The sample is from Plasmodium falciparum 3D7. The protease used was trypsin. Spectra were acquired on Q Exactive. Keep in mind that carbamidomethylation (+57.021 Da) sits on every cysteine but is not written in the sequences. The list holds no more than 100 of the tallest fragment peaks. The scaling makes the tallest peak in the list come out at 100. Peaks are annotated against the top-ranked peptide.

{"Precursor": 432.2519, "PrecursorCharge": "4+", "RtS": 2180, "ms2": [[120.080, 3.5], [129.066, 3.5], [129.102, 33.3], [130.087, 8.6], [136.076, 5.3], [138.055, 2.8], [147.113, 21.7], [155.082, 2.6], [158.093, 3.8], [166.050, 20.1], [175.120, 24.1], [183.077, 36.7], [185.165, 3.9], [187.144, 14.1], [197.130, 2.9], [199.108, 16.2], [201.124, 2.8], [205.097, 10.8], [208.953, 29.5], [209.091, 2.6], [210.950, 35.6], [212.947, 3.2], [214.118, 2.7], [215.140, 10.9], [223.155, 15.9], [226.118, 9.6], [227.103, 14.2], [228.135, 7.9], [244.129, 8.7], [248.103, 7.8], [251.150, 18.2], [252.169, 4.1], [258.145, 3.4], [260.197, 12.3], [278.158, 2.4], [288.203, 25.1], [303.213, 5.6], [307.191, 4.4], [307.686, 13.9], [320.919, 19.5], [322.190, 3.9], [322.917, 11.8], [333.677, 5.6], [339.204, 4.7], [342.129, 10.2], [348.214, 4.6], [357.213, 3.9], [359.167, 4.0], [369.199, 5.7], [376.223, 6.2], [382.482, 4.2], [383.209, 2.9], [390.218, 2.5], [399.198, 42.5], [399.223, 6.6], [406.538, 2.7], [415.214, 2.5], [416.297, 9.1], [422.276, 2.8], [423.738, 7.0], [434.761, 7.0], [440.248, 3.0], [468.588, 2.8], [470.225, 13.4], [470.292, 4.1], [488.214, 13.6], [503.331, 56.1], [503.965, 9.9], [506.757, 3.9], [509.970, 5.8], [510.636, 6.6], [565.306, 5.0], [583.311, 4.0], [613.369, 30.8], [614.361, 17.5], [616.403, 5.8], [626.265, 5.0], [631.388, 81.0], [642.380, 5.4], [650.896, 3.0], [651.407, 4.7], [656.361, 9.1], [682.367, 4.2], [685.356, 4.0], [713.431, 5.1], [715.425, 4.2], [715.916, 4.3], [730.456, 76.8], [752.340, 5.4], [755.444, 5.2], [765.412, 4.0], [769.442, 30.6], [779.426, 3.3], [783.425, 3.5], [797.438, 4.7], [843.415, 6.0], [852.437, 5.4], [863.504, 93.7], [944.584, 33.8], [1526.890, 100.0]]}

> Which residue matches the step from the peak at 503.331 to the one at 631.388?
The gap is 128.057, which matches glutamine (Q), residue mass 128.059.

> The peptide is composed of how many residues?
A total of 15 residues.

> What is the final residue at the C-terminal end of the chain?
Residue: arginine (R).

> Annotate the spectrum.
ion	m/z
y13	1526.890
y5	631.388
y6	730.456
y4	503.331
b2-NH3	183.077
y8	944.584
y5-H2O	613.369
y1	175.120
y5-NH3	614.361
internal PE-CO	199.108
internal PE	227.103
internal IT-CO	187.144
y5-NH3^2	307.686
internal PEDK	470.225
internal IT	215.140
internal PED	342.129
internal QP	226.118
y3	416.297
internal DK	244.129
internal VQ	228.135
y2	303.213
y11-NH3^2	642.380
y13-NH3^2	755.444
y6-NH3	713.431
y5-H2O^2	307.191
y12^2	715.425
y4^2	252.169
internal PEDKI	583.311
y6-NH3^2	357.213
y1-NH3	158.093
y11^2	650.896
internal IT-H2O	197.130
y7^2	422.276
internal SL	201.124
internal PE-H2O	209.091

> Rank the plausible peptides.
AQPEDKITIVQSLKR
Assignment confidence: very high, 99%